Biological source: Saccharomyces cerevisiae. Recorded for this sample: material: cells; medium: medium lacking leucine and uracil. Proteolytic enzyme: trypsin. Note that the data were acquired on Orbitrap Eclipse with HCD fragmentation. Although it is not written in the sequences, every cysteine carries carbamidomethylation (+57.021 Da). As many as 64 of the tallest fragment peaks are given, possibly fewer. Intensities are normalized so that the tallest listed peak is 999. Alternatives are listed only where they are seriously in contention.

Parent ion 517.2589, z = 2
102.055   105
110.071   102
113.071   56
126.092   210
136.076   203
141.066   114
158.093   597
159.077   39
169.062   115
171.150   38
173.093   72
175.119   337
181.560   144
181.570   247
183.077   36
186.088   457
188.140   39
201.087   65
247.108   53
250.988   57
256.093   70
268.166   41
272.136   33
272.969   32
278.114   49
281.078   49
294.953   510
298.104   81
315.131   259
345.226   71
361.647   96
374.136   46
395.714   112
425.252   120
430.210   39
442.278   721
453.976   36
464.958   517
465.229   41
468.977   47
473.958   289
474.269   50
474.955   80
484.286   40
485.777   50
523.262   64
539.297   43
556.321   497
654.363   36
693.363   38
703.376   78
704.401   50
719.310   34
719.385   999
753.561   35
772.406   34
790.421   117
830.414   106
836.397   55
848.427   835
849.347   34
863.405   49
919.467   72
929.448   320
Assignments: [(175.119, "y1 +R"), (345.226, "y2 +K(ac)"), (442.278, "y3 +P"), (556.321, "y4 +N"), (719.385, "y5 +Y"), (848.427, "y6 +E"), (919.467, "y7 +A"), (186.088, "b2 +NA"), (315.131, "b3 +E"), (425.252, "y3-NH3"), (539.297, "y4-NH3"), (830.414, "y6-H2O"), (169.062, "b2-NH3"), (298.104, "b3-NH3"), (158.093, "a2"), (173.093, "int(AE-CO)"), (183.077, "int(AE-H2O)"), (201.087, "int(AE)"), (268.166, "int(PK(ac))"), (278.114, "int(YN)"), (102.055, "imm(E)"), (126.092, "imm(K(ac)-NH3)"), (136.076, "imm(Y)")]
Likeliest peptide: NAEYNPK(ac)R
Estimated probability: 99%
Modified residues: acetylation on K7; Monoisotopic mass: 1032.4989 Da; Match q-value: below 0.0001; Source protein: TATA-box-binding protein (SPT15, P13393); Order not shown by the fragments: none